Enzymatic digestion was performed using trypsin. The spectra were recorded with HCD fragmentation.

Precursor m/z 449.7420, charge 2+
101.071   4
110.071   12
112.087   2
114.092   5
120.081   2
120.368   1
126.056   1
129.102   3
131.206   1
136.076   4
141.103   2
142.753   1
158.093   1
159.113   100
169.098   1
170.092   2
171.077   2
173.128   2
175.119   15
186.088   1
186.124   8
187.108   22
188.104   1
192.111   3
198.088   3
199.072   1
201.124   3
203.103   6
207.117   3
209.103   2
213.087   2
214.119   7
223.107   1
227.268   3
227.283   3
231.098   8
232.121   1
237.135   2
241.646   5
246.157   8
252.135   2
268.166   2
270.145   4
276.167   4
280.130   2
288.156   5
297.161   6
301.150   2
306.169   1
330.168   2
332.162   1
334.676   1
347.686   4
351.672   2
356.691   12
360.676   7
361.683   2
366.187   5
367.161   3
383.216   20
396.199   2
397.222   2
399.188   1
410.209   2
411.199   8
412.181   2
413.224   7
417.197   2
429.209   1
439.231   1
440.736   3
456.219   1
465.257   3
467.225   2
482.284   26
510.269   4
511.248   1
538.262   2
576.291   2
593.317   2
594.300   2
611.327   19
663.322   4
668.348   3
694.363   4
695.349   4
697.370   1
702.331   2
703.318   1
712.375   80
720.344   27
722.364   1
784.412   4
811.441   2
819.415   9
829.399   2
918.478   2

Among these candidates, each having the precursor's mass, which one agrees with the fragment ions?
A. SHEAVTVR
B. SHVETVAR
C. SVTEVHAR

Chosen: C (SVTEVHAR).

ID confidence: 0.99
Marked peaks:
mz,ion
175.119,y1 +R
246.157,y2 +A
383.216,y3 +H
482.284,y4 +V
241.646,y4^2+
611.327,y5 +E
306.169,y5^2+
712.375,y6 +T
356.691,y6^2+
811.441,y7 +V
187.108,b2 +SV
288.156,b3 +T
417.197,b4 +E
158.093,y1-NH3
366.187,y3-NH3
465.257,y4-NH3
593.317,y5-H2O
594.300,y5-NH3
297.161,y5-H2O^2+
694.363,y6-H2O
695.349,y6-NH3
347.686,y6-H2O^2+
397.222,y7-H2O^2+
169.098,b2-H2O
270.145,b3-H2O
399.188,b4-H2O
159.113,a2
440.736,precursor-H2O^2+
173.128,internal-VT-CO
201.124,internal-VT
203.103,internal-TE-CO
209.103,internal-HA
213.087,internal-TE-H2O
231.098,internal-TE
237.135,internal-VH
330.168,internal-VTE
467.225,internal-TEVH
110.071,immonium H
112.087,immonium R-NH3